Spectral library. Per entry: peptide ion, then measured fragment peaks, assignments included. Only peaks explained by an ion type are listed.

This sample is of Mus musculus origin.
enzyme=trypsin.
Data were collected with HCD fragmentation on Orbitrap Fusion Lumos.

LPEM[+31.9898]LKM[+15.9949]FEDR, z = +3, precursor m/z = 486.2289
175.12,49 (y1)
183.15,18 (a2)
211.14,15 (b2)
290.14,51 (y2)
312.19,7 (a3)
390.13,44 (internal PEM[+31.9898])
419.19,32 (y3)
421.20,14 (y6(2+))
448.53,70 (y10(3+))
475.22,10 (a4)
503.21,18 (b4)
527.25,24 (y8-CH4SO(2+))
559.25,38 (y8(2+))
566.25,73 (y4)
591.77,49 (y9-CH4SO(2+))
614.77,20 (y9-H2O(2+))
615.27,22 (y9-H2O(2+) iso1)
623.77,43 (y9(2+))
631.31,12 (internal PEM[+31.9898]LK)
640.30,80 (y10-CH4SO(2+))
649.29,60 (y5-CH4SO)
663.30,12 (y10-H2O(2+))
672.30,100 (y10(2+))
713.29,25 (y5)
777.38,15 (y6-CH4SO)
841.38,16 (y6)
890.47,9 (y7-CH4SO)
1053.49,35 (y8-CH4SO)
1117.49,12 (y8)
1182.54,13 (y9-CH4SO)
1183.54,13 (y9-CH4SO iso1)
Estimated probability: 90%